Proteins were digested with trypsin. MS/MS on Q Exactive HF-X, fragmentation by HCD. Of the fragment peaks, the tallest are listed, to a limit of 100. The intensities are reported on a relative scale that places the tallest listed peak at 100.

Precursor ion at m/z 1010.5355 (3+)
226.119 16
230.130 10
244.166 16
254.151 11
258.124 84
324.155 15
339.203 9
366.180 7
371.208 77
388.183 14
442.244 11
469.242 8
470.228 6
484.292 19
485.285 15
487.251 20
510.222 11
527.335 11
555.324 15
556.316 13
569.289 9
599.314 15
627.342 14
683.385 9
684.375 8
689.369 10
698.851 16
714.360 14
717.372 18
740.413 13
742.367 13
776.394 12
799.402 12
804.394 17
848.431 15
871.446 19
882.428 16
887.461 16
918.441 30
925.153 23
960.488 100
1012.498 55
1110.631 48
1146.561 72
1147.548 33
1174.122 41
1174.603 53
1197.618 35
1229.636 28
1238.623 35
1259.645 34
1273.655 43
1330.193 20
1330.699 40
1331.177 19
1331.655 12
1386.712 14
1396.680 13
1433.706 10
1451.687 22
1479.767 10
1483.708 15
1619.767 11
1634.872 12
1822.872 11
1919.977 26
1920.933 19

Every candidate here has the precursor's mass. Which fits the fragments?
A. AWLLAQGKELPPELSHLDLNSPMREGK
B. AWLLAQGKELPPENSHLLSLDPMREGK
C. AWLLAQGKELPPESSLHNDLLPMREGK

Answer: A
Matches among the b and y ions: 23 for A, 16 for B and 15 for C.

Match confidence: confident, 99%
Ion assignments: 230.130 = a2+; 258.124 = b2+; 324.155 = internal PPE; 366.180 = internal HLD; 371.208 = b3+; 484.292 = b4+; 527.335 = a5+; 555.324 = b5+; 683.385 = b6+; 698.851 = y12++; 717.372 = y6+; 740.413 = b7+; 742.367 = y13++; 804.394 = y7+; 918.441 = y8+; 960.488 = y17++; 1110.631 = b10+; 1146.561 = y10+; 1174.122 = y21++; 1229.636 = y22-NH3++; 1259.645 = y11+; 1273.655 = y23++; 1330.193 = y24++; 1330.699 = y24++ M+1; 1386.712 = y25++; 1396.680 = y12+; 1433.706 = b26-NH3++; 1479.767 = y26++; 1483.708 = y13+; 1919.977 = y17+